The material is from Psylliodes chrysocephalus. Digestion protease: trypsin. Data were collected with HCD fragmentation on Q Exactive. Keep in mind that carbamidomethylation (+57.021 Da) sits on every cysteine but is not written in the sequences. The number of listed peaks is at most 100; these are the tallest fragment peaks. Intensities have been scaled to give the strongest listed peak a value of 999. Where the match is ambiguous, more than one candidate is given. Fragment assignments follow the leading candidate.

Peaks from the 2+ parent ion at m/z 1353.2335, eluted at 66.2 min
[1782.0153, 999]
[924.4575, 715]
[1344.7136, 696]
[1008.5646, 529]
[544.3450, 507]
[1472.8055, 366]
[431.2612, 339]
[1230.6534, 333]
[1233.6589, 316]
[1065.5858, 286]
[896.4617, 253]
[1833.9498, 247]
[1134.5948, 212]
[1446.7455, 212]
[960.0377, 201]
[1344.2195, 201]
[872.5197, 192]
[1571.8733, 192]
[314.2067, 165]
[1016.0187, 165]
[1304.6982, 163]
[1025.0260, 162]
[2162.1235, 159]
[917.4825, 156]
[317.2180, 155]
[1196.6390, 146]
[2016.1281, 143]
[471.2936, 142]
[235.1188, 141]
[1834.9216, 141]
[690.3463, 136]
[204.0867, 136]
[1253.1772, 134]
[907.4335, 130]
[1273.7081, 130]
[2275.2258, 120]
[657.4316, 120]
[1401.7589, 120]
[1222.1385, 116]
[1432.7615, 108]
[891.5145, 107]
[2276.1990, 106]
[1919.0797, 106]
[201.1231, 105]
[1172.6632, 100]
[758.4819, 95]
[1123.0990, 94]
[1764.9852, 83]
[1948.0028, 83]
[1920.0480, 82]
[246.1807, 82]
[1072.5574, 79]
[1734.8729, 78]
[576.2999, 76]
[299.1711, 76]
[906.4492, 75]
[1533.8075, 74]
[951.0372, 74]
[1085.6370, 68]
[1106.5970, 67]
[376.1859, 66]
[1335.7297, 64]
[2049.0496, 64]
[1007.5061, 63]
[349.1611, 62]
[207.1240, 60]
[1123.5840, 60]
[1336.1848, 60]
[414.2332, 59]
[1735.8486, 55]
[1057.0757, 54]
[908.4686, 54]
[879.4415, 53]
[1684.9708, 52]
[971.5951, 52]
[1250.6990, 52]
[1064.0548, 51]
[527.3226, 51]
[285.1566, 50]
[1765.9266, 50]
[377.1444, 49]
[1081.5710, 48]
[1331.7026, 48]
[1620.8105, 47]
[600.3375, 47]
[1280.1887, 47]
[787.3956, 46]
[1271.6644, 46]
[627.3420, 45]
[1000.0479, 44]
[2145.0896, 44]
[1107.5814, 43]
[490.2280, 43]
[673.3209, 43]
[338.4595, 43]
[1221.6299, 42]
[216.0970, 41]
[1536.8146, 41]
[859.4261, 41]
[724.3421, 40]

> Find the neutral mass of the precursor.
2704.452 Da, where the mass equals 2 times (m/z − 1.00728).

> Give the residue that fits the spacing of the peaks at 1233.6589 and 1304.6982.
The spacing of 71.0393 matches alanine (A), whose residue mass is 71.0371.

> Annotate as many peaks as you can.
1782.0153 → y17
924.4575 → b8
1344.7136 → precursor-NH3^2
1008.5646 → y19^2
544.3450 → y5
1472.8055 → y14
431.2612 → y4
1230.6534 → b23^2
1233.6589 → b11
1065.5858 → y20^2
896.4617 → a8
1833.9498 → b17
1134.5948 → b10
960.0377 → y18^2
1344.2195 → precursor-H2O^2
872.5197 → y8
1571.8733 → y15
314.2067 → b3
1016.0187 → b19-H2O^2
1304.6982 → b12
1025.0260 → b19^2
2162.1235 → b20
917.4825 → b17^2
317.2180 → y3
1196.6390 → y22^2
2016.1281 → y19
235.1188 → int(PH)
690.3463 → b6
1253.1772 → y23^2
907.4335 → b8-NH3
1273.7081 → y12
2275.2258 → b21
657.4316 → y6
1401.7589 → y13
1222.1385 → b23-NH3^2
1432.7615 → b13
891.5145 → y17^2
1919.0797 → y18
201.1231 → b2
1172.6632 → y11
758.4819 → y7
1123.0990 → y21^2
1764.9852 → y17-NH3
1948.0028 → b18
246.1807 → y2
1072.5574 → b20-H2O^2
1734.8729 → b16
576.2999 → b5
299.1711 → int(VAQ)
906.4492 → b8-H2O
1533.8075 → b14
951.0372 → y18-H2O^2
1085.6370 → y10
1106.5970 → a10
376.1859 → int(IFD)
2049.0496 → b19
349.1611 → int(NPH)
207.1240 → int(PH-CO)
414.2332 → y4-NH3
1057.0757 → y20-NH3^2
908.4686 → b17-H2O^2
1684.9708 → y16
971.5951 → y9
527.3226 → y5-NH3
285.1566 → int(NAV)
377.1444 → int(FDN)
1081.5710 → b20^2
1280.1887 → b24^2
787.3956 → b7
1271.6644 → b24-NH3^2
1000.0479 → y19-NH3^2
2145.0896 → b20-NH3
490.2280 → int(IFDN)
673.3209 → b6-NH3
1221.6299 → b23-H2O^2
216.0970 → int(NT)
859.4261 → b16-NH3^2

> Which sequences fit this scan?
{"SIIFDNPHPIVAQTSNVNTILNAVK": 0.99}

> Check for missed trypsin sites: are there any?
No.

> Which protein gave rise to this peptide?
Apolipophorin (PSYICH_LOCUS3168, A0A9P0CET2), residues 276 to 300.